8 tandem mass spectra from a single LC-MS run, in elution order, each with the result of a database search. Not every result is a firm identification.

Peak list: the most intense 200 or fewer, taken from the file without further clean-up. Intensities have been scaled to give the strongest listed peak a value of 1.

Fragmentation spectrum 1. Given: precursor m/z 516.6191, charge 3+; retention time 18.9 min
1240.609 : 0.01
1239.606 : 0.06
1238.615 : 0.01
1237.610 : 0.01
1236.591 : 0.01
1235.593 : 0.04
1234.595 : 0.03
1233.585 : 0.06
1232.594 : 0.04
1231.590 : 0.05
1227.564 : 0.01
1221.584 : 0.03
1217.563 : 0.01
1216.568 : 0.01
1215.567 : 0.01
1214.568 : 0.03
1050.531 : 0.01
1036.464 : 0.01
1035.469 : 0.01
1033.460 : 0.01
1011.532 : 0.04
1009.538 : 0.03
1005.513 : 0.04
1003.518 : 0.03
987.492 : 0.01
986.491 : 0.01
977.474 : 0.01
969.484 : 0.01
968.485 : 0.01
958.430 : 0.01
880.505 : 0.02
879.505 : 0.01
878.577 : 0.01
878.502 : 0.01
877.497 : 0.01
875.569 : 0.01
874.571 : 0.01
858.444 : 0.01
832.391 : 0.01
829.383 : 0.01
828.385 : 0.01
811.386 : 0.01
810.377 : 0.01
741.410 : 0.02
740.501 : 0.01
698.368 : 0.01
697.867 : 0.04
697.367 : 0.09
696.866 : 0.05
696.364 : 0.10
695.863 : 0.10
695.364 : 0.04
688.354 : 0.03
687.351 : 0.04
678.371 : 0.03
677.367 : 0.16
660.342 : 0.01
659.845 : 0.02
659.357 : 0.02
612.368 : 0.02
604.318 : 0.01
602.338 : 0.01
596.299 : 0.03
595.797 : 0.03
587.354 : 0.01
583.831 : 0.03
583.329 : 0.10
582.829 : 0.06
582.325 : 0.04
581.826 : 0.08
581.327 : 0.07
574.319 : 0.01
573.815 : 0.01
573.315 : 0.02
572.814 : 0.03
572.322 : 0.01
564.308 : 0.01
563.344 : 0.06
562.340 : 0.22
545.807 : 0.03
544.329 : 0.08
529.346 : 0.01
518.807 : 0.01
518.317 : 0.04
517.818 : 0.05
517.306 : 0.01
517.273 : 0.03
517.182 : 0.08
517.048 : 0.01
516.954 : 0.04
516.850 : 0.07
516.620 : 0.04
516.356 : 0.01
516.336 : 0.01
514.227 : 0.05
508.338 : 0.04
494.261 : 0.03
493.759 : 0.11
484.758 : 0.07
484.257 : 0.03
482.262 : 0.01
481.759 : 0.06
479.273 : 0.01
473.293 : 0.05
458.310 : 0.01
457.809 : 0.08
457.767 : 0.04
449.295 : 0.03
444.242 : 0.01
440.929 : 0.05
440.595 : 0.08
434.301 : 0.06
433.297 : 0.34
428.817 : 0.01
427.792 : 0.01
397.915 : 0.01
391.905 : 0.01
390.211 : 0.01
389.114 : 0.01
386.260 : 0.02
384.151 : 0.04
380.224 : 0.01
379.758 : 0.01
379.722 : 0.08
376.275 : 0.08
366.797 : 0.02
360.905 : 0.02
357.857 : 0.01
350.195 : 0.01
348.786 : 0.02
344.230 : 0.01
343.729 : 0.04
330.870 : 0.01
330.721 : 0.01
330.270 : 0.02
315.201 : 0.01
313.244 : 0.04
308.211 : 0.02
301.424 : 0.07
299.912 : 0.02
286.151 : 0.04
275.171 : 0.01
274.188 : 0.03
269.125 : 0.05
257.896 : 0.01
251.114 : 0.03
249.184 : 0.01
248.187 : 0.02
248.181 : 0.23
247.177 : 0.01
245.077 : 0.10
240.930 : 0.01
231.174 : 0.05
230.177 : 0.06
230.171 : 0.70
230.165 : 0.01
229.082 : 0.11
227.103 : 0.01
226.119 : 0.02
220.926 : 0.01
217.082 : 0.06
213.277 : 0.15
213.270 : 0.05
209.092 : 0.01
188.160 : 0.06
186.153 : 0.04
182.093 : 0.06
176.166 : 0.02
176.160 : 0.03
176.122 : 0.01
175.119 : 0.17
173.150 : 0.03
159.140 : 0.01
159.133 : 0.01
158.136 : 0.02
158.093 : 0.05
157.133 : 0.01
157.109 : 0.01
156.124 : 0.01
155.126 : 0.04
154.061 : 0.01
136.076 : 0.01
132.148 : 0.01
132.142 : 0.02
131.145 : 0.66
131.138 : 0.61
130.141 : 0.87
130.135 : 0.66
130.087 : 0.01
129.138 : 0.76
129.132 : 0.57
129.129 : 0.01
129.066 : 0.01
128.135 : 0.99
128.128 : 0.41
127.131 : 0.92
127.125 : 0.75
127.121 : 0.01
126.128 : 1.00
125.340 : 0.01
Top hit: [Acetyl]-ADERK[TMT6plex]DEGK[TMT6plex] (medium)
Precursor neutral mass: 1546.835 Da
Ions assigned: 126.128 (tag reporter) | 127.121 (tag reporter) | 127.125 (tag reporter) | 127.131 (tag reporter) | 128.128 (tag reporter) | 128.135 (tag reporter) | 129.129 (tag reporter) | 129.132 (tag reporter) | 129.138 (tag reporter) | 130.135 (tag reporter) | 130.141 (tag reporter) | 131.138 (tag reporter) | 131.145 (tag reporter) | 132.142 (tag reporter M+1) | 132.148 (tag reporter M+1) | 229.082 (b2) | 230.171 (cleaved tag) | 231.174 (cleaved tag M+1) | 376.275 (y1) | 433.297 (y2) | 434.301 (y2 M+1) | 440.595 (y7 3+) | 440.929 (y7 3+ M+1) | 484.758 (b6-H2O 2+) | 493.759 (b6 2+) | 494.261 (b6 2+ M+1) | 514.227 (b4) | 516.620 (precursor 3+) | 516.954 (precursor 3+ M+1) | 544.329 (y3-H2O) | 562.340 (y3) | 563.344 (y3 M+1) | 587.354 (y6-NH3 2+) | 602.338 (int. K[TMT6plex]DE) | 659.357 (y4-H2O) | 677.367 (y4) | 678.371 (y4 M+1) | 969.484 (b6-NH3)

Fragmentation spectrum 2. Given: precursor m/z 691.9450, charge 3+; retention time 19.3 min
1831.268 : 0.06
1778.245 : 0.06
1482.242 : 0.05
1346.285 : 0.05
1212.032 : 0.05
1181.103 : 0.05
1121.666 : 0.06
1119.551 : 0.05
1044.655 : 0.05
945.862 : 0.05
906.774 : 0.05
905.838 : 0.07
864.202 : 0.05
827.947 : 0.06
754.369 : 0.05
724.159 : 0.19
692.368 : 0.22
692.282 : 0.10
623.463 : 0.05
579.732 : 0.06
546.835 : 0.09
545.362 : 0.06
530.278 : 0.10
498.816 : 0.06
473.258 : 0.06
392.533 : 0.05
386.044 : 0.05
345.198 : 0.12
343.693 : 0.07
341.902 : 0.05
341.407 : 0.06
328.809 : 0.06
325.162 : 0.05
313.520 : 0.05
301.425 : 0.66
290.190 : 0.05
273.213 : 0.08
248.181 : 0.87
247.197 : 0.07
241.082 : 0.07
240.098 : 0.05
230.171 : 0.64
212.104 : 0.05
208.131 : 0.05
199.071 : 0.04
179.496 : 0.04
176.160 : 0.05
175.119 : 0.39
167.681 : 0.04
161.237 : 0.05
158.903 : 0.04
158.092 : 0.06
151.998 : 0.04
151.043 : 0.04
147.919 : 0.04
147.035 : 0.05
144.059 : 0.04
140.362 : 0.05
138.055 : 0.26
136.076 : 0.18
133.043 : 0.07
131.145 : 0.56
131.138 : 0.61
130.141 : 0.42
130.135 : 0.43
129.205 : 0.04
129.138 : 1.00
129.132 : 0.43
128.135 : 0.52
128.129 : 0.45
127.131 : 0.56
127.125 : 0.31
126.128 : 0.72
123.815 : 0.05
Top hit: unknown
Precursor neutral mass: 2072.813 Da

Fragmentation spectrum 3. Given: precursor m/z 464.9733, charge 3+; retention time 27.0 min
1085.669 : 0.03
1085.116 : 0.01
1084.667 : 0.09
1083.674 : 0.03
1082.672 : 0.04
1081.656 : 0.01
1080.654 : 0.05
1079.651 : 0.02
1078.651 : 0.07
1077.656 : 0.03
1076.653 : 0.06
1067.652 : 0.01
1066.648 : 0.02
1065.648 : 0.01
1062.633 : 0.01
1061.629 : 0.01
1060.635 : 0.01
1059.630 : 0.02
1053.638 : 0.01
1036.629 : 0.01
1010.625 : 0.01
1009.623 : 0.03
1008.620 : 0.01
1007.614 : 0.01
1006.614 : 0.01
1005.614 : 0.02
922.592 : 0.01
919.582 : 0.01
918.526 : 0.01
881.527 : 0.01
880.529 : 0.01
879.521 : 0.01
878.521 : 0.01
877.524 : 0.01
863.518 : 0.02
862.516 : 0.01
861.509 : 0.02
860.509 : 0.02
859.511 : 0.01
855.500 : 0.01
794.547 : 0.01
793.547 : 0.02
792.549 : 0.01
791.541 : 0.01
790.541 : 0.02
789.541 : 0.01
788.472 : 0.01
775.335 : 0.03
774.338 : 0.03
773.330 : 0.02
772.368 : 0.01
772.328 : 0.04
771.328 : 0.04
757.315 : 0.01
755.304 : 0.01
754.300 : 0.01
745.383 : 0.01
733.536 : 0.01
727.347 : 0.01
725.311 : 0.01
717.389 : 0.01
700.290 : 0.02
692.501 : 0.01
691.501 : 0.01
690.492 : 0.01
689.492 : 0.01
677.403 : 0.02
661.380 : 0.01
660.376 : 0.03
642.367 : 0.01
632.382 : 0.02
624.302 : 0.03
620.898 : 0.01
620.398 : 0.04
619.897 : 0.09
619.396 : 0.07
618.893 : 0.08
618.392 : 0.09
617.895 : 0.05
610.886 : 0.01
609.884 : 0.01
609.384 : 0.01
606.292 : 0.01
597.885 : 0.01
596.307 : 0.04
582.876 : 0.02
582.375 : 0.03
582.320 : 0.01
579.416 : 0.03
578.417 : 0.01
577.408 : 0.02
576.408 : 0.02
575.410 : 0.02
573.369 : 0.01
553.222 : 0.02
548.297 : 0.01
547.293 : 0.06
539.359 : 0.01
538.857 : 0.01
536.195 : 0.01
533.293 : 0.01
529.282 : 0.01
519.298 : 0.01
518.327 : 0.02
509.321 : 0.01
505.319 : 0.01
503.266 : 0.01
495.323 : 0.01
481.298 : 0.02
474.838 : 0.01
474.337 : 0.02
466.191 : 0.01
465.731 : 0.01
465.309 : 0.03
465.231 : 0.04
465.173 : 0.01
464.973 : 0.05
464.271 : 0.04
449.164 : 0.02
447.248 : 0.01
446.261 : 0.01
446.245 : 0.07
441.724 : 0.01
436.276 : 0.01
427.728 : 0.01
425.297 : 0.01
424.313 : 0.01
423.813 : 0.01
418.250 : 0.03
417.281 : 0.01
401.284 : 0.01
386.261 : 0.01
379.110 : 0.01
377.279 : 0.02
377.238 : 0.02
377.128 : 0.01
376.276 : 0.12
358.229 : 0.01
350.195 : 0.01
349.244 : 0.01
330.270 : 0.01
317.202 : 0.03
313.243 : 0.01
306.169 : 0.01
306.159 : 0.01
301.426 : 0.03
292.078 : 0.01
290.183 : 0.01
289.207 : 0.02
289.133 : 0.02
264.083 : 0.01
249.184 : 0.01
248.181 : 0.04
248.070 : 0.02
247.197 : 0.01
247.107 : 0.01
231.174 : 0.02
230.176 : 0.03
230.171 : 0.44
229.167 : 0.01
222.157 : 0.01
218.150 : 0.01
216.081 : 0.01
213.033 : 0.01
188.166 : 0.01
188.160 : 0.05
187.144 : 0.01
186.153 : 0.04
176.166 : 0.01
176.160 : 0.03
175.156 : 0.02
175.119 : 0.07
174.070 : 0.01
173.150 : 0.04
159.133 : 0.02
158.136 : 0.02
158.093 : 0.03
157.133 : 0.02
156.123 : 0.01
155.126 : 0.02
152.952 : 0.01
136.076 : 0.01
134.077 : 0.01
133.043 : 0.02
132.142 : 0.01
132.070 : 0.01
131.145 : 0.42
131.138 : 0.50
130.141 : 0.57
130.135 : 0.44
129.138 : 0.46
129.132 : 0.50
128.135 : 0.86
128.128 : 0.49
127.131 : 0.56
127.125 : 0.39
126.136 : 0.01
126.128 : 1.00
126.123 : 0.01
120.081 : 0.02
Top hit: unknown
Precursor neutral mass: 1391.898 Da

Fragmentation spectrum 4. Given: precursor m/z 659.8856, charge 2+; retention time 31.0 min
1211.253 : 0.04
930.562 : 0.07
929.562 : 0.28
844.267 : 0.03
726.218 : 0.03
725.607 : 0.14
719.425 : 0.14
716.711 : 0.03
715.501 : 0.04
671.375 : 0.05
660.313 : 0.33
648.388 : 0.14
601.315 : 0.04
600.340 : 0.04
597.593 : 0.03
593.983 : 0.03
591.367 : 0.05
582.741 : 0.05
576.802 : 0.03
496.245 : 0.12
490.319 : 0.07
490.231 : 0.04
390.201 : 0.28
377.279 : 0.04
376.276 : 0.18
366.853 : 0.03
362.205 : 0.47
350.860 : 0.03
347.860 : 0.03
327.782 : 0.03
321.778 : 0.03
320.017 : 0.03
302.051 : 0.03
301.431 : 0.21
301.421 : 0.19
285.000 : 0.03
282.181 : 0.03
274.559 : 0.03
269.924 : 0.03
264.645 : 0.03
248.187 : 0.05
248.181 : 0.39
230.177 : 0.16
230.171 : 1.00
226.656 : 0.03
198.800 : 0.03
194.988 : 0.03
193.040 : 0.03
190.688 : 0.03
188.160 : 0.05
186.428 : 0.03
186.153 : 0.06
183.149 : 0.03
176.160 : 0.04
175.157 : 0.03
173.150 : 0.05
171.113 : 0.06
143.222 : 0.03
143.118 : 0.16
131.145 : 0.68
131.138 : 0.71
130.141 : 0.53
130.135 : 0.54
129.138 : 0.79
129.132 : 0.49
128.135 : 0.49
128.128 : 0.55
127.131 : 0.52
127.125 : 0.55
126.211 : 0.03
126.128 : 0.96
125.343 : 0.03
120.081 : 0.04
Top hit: [TMT6plex]-C[Carbamidomethyl]PLAGTNK[TMT6plex] (fairly high)
Mass error: +6.5 ppm
Explained intensity: 76%
From protein: Polymerase (RNA) I polypeptide D (Polr1d, Q9D1M1)
Location: 37-44
Precursor neutral mass: 1317.757 Da
Ions assigned: 126.128 (tag reporter) | 127.125 (tag reporter) | 127.131 (tag reporter) | 128.128 (tag reporter) | 128.135 (tag reporter) | 129.132 (tag reporter) | 129.138 (tag reporter) | 130.135 (tag reporter) | 130.141 (tag reporter) | 131.138 (tag reporter) | 131.145 (tag reporter) | 230.171 (cleaved tag) | 282.181 (int. PLA) | 362.205 (a1) | 376.276 (y1) | 377.279 (y1 M+1) | 390.201 (b1) | 490.319 (y2) | 591.367 (y3) | 600.340 (b3) | 648.388 (y4) | 671.375 (b4) | 719.425 (y5) | 929.562 (y7) | 930.562 (y7 M+1)

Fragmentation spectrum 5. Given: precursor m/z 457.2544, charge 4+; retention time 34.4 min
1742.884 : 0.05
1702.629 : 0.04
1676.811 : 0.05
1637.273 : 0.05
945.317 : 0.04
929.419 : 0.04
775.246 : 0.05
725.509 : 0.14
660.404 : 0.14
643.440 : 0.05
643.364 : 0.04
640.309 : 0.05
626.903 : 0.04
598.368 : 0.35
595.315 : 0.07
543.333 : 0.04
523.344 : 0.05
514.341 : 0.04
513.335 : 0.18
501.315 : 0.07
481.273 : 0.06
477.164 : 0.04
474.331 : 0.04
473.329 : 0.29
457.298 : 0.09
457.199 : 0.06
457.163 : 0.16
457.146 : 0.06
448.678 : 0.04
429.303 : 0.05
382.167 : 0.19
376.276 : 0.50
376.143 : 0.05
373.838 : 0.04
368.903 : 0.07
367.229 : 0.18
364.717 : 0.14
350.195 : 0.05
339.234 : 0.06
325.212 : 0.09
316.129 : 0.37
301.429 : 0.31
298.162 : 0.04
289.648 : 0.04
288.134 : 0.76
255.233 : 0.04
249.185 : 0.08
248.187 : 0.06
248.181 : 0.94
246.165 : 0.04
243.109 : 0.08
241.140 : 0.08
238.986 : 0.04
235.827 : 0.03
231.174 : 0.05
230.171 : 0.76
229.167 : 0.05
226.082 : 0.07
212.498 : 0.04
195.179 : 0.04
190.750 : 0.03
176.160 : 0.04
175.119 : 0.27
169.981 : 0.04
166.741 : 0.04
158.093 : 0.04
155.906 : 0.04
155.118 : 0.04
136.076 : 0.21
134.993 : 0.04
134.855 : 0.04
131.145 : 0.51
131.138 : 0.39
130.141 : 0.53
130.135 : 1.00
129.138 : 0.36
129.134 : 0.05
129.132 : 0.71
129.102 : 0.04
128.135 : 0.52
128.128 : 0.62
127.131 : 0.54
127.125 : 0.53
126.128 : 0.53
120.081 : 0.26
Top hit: [TMT6plex]-HNNVNQMVFHK[TMT6plex] (medium)
Precursor neutral mass: 1824.988 Da
Ions assigned: 120.081 (immonium F) | 126.128 (tag reporter) | 127.125 (tag reporter) | 127.131 (tag reporter) | 128.128 (tag reporter) | 128.135 (tag reporter) | 129.132 (tag reporter) | 129.134 (tag reporter) | 129.138 (tag reporter) | 130.135 (tag reporter) | 130.141 (tag reporter) | 131.138 (tag reporter) | 131.145 (tag reporter) | 230.171 (cleaved tag) | 231.174 (cleaved tag M+1) | 241.140 (b2 2+) | 289.648 (b3-NH3 2+) | 298.162 (b3 2+) | 339.234 (a1) | 367.229 (b1) | 376.276 (y1) | 481.273 (b2) | 513.335 (y2) | 514.341 (y2 M+1) | 595.315 (b3) | 660.404 (y3)

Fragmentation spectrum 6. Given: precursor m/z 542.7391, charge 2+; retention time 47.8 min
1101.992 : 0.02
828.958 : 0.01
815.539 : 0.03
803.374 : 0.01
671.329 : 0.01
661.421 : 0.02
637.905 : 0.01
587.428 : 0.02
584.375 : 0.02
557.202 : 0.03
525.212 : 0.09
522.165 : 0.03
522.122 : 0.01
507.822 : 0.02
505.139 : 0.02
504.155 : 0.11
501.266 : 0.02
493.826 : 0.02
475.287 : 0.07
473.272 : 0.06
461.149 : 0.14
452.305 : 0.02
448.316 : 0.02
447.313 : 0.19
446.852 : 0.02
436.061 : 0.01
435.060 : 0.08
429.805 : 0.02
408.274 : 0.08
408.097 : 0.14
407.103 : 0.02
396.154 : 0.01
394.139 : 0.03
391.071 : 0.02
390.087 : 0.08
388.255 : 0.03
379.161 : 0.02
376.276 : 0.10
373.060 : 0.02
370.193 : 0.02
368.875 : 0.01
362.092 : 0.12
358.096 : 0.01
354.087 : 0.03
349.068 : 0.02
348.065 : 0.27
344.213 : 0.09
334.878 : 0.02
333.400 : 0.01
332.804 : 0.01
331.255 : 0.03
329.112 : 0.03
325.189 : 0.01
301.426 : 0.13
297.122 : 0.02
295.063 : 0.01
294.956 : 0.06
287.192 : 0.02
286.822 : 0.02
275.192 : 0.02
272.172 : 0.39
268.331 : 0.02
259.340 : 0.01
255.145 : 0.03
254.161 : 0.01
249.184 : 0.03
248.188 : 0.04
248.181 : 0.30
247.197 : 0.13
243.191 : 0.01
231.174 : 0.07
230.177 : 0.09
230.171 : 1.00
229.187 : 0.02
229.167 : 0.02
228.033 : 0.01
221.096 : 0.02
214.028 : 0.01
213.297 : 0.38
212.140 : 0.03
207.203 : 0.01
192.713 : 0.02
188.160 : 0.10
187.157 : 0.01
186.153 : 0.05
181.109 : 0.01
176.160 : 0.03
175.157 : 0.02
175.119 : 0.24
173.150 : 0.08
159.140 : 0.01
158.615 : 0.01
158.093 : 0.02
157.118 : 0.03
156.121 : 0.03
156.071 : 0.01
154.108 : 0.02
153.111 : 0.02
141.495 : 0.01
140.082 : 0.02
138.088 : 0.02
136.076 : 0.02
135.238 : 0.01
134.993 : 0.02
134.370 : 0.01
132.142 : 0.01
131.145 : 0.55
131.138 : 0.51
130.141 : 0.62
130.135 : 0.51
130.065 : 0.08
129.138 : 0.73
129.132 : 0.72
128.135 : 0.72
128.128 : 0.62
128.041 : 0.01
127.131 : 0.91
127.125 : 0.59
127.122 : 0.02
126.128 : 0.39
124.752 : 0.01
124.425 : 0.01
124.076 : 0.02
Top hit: unknown
Precursor neutral mass: 1083.464 Da

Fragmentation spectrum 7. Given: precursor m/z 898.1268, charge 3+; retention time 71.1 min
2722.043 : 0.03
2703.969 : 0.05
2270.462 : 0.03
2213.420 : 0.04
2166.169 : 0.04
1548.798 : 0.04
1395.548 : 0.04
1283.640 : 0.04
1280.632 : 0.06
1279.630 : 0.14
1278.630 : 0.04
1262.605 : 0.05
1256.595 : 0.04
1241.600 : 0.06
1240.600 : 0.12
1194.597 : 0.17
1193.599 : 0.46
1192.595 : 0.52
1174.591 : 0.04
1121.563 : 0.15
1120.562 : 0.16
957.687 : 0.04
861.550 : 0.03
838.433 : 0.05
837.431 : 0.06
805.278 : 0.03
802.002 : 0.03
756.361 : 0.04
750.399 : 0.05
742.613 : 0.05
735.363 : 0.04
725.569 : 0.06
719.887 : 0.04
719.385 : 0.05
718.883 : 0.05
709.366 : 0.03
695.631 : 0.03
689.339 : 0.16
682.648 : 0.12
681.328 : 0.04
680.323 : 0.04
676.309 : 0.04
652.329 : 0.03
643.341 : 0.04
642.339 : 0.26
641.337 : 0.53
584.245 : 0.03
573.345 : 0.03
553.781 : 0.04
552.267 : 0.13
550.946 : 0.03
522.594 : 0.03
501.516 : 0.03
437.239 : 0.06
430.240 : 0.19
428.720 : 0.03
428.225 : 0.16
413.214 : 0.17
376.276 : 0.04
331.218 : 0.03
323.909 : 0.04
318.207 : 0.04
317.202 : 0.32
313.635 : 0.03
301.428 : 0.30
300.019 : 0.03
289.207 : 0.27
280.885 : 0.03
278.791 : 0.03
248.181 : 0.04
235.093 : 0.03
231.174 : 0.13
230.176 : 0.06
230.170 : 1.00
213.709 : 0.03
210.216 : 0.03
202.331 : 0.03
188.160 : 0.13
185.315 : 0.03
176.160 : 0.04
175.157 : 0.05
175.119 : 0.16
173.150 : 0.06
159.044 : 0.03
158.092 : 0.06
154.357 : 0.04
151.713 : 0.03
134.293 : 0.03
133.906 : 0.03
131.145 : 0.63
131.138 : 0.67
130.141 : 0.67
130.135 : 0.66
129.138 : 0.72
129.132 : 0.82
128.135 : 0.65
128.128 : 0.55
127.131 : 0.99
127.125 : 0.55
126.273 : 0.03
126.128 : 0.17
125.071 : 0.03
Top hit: not identified
Precursor neutral mass: 2691.359 Da

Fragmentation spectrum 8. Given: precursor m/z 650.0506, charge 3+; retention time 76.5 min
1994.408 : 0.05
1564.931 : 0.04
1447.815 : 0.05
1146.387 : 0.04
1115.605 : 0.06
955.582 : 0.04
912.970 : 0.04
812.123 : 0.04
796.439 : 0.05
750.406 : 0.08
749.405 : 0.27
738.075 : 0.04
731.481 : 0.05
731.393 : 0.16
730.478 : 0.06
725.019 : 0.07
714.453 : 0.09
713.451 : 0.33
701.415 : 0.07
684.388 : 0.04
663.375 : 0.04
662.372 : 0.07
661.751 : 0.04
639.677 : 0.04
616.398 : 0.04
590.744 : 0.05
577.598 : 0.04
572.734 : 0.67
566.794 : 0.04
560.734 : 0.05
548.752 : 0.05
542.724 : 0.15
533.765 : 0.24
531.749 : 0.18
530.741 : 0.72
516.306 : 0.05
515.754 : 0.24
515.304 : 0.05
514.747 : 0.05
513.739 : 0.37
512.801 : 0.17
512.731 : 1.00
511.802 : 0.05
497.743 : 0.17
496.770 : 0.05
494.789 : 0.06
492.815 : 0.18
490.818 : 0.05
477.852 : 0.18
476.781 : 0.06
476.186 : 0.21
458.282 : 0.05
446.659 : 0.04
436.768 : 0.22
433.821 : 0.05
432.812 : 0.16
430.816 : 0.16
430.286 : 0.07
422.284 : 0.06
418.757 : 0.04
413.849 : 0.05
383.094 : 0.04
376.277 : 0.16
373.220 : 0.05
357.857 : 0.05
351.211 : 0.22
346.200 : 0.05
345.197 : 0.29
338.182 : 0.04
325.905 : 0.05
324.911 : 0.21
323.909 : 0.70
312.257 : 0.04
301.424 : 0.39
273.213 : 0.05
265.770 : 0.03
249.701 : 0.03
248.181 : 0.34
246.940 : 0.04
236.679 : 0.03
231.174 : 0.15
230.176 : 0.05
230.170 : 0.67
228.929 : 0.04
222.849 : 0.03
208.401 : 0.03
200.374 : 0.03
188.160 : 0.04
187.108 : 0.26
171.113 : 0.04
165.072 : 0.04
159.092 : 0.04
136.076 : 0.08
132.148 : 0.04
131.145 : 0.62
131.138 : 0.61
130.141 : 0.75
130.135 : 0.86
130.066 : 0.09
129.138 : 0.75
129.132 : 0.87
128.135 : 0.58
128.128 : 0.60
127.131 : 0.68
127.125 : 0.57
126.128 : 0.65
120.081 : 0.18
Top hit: [TMT6plex]-DLGFSVQELPTRK[TMT6plex] (fairly high)
Mass error: +5.4 ppm
Explained intensity: 53%
Precursor neutral mass: 1947.130 Da
Ions assigned: 120.081 (immonium F) | 126.128 (tag reporter) | 127.125 (tag reporter) | 127.131 (tag reporter) | 128.128 (tag reporter) | 128.135 (tag reporter) | 129.132 (tag reporter) | 129.138 (tag reporter) | 130.135 (tag reporter) | 130.141 (tag reporter) | 131.138 (tag reporter) | 131.145 (tag reporter) | 132.148 (tag reporter M+1) | 230.170 (cleaved tag) | 231.174 (cleaved tag M+1) | 345.197 (b1) | 346.200 (b1 M+1) | 376.277 (y1) | 422.284 (y5 2+) | 430.286 (a2) | 458.282 (b2) | 515.304 (b3) | 616.398 (y3-NH3) | 662.372 (b4) | 663.375 (b4 M+1) | 713.451 (y4-NH3) | 714.453 (y4-NH3 M+1) | 730.478 (y4) | 731.393 (b5-H2O) | 731.481 (y4 M+1) | 749.405 (b5) | 750.406 (b5 M+1) | 955.582 (y6-NH3)

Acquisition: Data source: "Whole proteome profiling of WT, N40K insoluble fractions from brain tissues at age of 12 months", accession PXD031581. Sample species: Mus musculus. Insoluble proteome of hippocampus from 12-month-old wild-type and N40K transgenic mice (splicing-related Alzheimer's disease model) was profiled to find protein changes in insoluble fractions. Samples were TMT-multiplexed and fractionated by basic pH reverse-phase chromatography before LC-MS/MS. Conditions of this sample: run type: fraction series; material: hippocampus; time: 12 months of age; extract: RIPA-insoluble fraction (8 M urea, 2% SDS); tmt mix: wild type and N40K transgenic; fraction: 15. Protease for the digest: trypsin. Spectra were acquired by HCD fragmentation; the instrument was Q Exactive HF.